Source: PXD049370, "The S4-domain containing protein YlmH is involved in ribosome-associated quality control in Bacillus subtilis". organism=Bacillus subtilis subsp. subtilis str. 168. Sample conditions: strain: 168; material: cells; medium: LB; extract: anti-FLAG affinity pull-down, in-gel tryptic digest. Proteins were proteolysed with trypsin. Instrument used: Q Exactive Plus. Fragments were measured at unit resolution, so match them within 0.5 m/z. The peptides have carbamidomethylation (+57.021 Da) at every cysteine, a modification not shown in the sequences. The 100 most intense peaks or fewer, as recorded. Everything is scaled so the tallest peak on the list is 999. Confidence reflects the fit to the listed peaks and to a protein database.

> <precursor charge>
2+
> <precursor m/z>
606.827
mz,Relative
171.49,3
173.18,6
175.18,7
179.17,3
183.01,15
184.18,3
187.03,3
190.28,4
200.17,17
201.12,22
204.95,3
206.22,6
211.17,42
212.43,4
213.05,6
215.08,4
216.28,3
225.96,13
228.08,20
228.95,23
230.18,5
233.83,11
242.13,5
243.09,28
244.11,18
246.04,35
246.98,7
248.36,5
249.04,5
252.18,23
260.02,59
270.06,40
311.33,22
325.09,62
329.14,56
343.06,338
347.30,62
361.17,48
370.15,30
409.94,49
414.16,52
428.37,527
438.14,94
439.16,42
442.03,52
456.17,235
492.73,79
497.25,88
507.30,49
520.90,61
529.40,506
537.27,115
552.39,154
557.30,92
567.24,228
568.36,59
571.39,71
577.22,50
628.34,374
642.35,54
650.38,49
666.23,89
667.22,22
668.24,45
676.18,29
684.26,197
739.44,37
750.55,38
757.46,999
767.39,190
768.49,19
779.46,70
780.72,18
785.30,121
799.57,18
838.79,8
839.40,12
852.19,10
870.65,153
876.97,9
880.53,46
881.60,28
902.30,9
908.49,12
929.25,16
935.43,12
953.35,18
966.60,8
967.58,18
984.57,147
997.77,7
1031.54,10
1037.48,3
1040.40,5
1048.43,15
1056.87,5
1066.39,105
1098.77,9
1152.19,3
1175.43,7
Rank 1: [+42.0106]-GENIEVTPALK, tentative, 40%; alternatively anything else, tentative, 60%
Observed mass: 1211.639 Da
Explained peaks: 260.02 -> y2 +LK, 428.37 -> y4 +PA, 529.40 -> y5 +T, 628.34 -> y6 +V, 757.46 -> y7 +E, 870.65 -> y8 +I, 984.57 -> y9 +N, 492.73 -> y9 2+, 557.30 -> y10 2+ +E, 228.95 -> b2 +[+42.0106]-GE, 343.06 -> b3 +N, 456.17 -> b4 +I, 684.26 -> b6 +EV, 785.30 -> b7 +T, 1066.39 -> b10 +PAL, 243.09 -> y2-NH3, 739.44 -> y7-H2O, 211.17 -> b2-H2O, 325.09 -> b3-H2O, 438.14 -> b4-H2O, 567.24 -> b5-H2O, 666.23 -> b6-H2O, 767.39 -> b7-H2O, 201.12 -> a2, 568.36 -> b5-H2O iso1, 768.49 -> b7-H2O iso1